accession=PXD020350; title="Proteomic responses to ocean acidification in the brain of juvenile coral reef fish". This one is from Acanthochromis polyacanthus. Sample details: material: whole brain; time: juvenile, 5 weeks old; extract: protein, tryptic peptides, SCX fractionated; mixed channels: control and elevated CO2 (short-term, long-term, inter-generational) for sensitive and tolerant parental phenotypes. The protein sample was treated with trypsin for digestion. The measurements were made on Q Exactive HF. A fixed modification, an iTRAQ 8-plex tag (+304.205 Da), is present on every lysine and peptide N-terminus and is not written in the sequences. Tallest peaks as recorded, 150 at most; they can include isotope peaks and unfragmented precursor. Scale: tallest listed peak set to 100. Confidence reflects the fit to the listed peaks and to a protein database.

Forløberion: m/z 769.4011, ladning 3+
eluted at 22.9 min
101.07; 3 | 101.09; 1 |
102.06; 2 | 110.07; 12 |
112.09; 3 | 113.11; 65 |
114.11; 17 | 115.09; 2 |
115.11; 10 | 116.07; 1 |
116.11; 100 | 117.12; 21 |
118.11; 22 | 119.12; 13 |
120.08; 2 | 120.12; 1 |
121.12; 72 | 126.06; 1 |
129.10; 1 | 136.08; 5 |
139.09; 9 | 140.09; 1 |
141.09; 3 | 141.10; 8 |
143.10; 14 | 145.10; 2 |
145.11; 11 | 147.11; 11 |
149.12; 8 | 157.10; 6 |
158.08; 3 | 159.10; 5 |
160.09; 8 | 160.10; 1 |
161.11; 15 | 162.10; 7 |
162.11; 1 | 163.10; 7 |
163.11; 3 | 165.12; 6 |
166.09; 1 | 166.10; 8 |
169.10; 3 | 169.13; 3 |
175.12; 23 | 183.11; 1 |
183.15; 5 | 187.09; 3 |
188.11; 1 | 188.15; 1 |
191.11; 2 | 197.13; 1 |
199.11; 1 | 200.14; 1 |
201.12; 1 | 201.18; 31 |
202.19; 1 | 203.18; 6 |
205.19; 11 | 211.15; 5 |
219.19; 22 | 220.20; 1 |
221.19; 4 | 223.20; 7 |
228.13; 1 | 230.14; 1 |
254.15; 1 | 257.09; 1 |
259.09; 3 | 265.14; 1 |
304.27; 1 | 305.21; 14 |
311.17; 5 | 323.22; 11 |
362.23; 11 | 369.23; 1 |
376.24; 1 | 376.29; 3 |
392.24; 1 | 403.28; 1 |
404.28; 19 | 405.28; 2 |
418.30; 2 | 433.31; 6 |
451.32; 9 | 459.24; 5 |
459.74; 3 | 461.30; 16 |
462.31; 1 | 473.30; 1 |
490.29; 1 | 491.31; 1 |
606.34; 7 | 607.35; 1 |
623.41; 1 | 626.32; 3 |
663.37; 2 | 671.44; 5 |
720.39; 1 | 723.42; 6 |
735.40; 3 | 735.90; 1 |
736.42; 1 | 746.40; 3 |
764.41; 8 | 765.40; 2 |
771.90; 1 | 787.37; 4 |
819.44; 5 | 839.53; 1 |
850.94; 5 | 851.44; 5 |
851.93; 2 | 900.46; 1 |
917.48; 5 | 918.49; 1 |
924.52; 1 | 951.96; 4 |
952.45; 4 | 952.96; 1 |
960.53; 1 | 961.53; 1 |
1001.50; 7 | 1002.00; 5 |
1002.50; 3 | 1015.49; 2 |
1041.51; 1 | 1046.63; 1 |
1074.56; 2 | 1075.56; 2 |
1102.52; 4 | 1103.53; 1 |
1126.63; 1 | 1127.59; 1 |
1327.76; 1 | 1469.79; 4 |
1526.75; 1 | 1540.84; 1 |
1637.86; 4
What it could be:
1) VSDGTPVNLSDLSEEQRR	0.99
Mods: only the fixed ones; Chemical formula: C88[13C]7H160N29[15N]O36; Explained intensity: 53%; Source protein: Zinc finger piccolo-type domain-containing protein (A0A3Q1GDP8); Species: Acanthochromis polyacanthus; Measured neutral mass: 2305.181 Da
Peaks accounted for:
ion	m/z
imm. Q	101.07
imm. E	102.06
imm. R-NH3	112.09
tag reporter	113.11
tag reporter	114.11
tag reporter	115.11
tag reporter	116.11
tag reporter	117.12
tag reporter	118.11
tag reporter	119.12
tag reporter	120.12
tag reporter	121.12
y1	175.12
y3++	230.14
intact tag	305.21
a1	376.29
b1	404.28
b1 13C	405.28
y7++	459.24
y7++ 13C	459.74
b2-H2O	473.30
b2	491.31
b3	606.34
b3 13C	607.35
b4	663.37
b5-H2O	746.40
b5	764.41
y13++	771.90
y6-NH3	787.37
y15++	850.94
y15++ 13C	851.44
y15++ 13C2	851.93
y7-NH3	900.46
y7	917.48
y7 13C	918.49
y17++	951.96
b7	960.53
b7 13C	961.53
y8-NH3	1015.49
b8	1074.56
b8 13C	1075.56
y9-NH3	1102.52